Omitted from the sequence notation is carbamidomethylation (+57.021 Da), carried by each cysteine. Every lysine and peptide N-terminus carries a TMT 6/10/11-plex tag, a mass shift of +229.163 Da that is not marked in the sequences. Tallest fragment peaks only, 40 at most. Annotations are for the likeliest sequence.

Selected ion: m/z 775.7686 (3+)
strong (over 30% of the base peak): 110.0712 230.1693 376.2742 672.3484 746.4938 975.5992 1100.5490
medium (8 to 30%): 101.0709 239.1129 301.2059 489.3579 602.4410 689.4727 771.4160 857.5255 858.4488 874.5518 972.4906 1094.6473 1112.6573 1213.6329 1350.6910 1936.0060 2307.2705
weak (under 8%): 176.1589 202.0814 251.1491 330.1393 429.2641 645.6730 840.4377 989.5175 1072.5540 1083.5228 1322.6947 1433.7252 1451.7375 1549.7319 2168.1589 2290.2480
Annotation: 101.0709: Imm-Q, 110.0712: Imm-H, 202.0814: int(SN), 230.1693: cleaved tag, 239.1129: int(HT), 251.1491: int(LH), 301.2059: b1, 330.1393: int(SNQ), 376.2742: y1, 429.2641: b2, 489.3579: y2, 602.4410: y3, 672.3484: b4, 689.4727: y4, 746.4938: y5, 771.4160: b5, 840.4377: b6-H2O, 857.5255: y6-NH3, 858.4488: b6, 874.5518: y6, 972.4906: b7, 975.5992: y7, 1072.5540: a8, 1083.5228: b8-NH3, 1094.6473: y8-H2O, 1100.5490: b8, 1112.6573: y8, 1213.6329: b9, 1322.6947: a10, 1350.6910: b10, 1433.7252: b11-H2O, 1451.7375: b11
Suggested sequence: AQQDVSNQLHTQGSLLK - secure, 99%
Monoisotopic mass: 2324.2854 Da
Mass error: -0.6 ppm
Intensity explained: 89%
Observed mass: 2324.284 Da
Residues whose order the peaks leave open: Q3-D4

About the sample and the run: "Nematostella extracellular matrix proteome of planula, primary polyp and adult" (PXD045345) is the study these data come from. In terms of species, the sample is from Nematostella vectensis. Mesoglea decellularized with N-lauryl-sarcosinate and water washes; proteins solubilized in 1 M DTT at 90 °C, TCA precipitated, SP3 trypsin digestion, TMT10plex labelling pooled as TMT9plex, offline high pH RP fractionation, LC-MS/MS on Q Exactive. Sample conditions: material: decellularized mesoglea (extracellular matrix). Digest: trypsin. The peptides were measured on Q Exactive.